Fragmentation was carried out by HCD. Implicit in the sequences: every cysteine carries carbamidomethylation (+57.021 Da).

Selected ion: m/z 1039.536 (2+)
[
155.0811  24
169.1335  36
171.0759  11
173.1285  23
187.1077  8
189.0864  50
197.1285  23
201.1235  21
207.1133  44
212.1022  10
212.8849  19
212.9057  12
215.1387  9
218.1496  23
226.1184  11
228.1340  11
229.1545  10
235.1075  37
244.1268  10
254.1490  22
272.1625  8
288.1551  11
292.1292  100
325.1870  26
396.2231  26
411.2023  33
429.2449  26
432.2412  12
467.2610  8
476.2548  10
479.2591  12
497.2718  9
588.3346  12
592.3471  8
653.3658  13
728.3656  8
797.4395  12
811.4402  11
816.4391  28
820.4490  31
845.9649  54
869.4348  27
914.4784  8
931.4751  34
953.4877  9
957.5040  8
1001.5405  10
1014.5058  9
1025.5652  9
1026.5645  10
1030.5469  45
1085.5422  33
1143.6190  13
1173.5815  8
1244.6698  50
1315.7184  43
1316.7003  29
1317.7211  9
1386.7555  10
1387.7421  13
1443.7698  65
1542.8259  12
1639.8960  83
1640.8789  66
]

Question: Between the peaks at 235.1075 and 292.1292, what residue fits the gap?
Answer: The distance between the peaks is 57.0217, which fits the residue mass of glycine (G), 57.0215.

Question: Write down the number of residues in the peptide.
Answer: Length: 21 residues.

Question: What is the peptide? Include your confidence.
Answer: SFGFPVGAATLVDEVGVDVAK (90%)

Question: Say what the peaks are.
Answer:
292.1292 b3
1639.8960 y17
1443.7698 y15
1244.6698 y12
1030.5469 y10
207.1133 a2
1315.7184 y13
235.1075 b2
169.1335 PV-CO internal
931.4751 y9
820.4490 y17^2
816.4391 y8
325.1870 PVGA internal
396.2231 PVGAA internal
197.1285 PV internal
218.1496 y2
254.1490 PVG internal
201.1235 y2-NH3
1143.6190 y11
588.3346 y6
1542.8259 y16
432.2412 y4
226.1184 AAT-H2O internal
811.4402 y17-H2O^2
228.1340 VGA internal
244.1268 AAT internal
1386.7555 y14
497.2718 PVGAAT internal
215.1387 TL internal

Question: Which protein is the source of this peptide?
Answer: Trifunctional enzyme subunit alpha, mitochondrial (HADHA, P40939), residues 577 to 597.

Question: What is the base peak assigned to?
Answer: The identity of the m/z 292.1292 peak is b3: the first 3 residues (SFG), charge 1+.

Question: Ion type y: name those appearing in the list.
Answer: y2, y4, y6, y8, y9, y10, y11, y12, y13, y14, y15, y16 and y17.